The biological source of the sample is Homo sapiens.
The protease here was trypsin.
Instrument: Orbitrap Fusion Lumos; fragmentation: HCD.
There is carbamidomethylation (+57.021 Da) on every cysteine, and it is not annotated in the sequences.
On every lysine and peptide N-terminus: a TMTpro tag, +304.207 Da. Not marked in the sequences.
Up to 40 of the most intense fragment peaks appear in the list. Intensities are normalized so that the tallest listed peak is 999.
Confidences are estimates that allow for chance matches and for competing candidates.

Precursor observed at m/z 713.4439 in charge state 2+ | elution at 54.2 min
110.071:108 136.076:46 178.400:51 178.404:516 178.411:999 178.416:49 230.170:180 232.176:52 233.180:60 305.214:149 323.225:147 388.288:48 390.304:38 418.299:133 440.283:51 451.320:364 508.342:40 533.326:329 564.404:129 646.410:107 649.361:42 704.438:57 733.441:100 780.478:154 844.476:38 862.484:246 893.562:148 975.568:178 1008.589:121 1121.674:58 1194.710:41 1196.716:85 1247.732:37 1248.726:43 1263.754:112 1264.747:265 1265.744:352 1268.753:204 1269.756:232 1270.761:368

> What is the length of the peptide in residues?
Length: 7 residues.

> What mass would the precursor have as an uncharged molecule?
Subtract 1.00728 from the m/z and multiply the result by 2: 1424.873 Da.

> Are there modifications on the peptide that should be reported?
Negative.

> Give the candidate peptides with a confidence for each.
LDISEIK
Probability correct: 99%

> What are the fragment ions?
451.320 y1+
533.326 b2+
862.484 b5+
975.568 b6+
780.478 y4+
305.214 tag ion
893.562 y5+
418.299 b1+
564.404 y2+
1008.589 y6+
646.410 b3+
733.441 b4+
704.438 parent-H2O++
844.476 b5-H2O+
390.304 a1+